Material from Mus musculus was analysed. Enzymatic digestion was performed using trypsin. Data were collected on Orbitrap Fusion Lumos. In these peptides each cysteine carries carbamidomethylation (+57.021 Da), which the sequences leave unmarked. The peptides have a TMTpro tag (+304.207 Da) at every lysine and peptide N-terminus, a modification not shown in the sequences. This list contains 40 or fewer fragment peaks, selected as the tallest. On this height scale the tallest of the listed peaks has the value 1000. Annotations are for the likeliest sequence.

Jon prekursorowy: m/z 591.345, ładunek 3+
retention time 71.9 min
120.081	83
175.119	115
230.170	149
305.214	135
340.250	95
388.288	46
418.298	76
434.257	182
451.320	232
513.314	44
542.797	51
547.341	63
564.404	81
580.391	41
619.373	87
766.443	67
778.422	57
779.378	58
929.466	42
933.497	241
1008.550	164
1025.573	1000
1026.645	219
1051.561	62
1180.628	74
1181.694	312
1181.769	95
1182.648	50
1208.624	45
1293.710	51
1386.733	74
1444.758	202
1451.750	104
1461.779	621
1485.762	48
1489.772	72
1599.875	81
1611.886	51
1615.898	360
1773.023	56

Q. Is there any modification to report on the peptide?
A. No.

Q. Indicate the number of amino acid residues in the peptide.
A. Number of residues: 9.

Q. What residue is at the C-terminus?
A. Residue: lysine (K).

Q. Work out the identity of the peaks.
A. 451.320 = y1, 564.404 = y2, 434.257 = b1, 547.341 = b2, 933.497 = b5, 1208.624 = b7, 1180.628 = a7, 120.081 = imm(F), 305.214 = cleaved tag

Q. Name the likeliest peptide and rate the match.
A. ELRDDQFLK
Certainty: very high, 99%

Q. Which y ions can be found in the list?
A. y1 and y2.

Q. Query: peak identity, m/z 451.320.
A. The signal at m/z 451.320 corresponds to y1, namely the last residue (K), charge 1+.

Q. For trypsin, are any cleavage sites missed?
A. missed=1; after R3.